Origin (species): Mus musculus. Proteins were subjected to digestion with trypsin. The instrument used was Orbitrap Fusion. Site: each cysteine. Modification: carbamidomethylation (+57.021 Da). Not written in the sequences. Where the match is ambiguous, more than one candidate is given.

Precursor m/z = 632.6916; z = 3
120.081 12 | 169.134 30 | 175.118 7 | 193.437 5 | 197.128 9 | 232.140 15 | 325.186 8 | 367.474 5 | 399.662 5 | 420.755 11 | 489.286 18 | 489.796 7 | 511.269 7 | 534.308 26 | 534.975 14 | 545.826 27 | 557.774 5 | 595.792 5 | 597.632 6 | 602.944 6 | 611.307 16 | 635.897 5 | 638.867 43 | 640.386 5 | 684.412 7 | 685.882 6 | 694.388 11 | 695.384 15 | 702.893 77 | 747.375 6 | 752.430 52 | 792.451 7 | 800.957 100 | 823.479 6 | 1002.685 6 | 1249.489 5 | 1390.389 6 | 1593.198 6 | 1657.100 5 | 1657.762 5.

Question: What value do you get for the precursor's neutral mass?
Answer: First m/z − 1.00728, then × 3: 1895.053 Da.

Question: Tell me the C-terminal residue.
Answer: Arginine, i.e. R.

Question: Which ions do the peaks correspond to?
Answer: 175.118 y1 +R, 232.140 y2 +G, 420.755 y7++, 489.286 y8++ +H, 545.826 y9++ +L, 638.867 y10++ +W, 702.893 y11++ +Q, 752.430 y12++ +V, 800.957 y13++ +P, 534.308 y13+++, 823.479 y7-NH3, 694.388 y11-NH3++, 792.451 y13-NH3++, 169.134 internal PV-CO, 197.128 internal PV, 325.186 internal PVQ, 511.269 internal PVQW

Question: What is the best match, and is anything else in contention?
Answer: (pyro)-QALPVQWLHRPLLEGR
Assignment confidence: near certain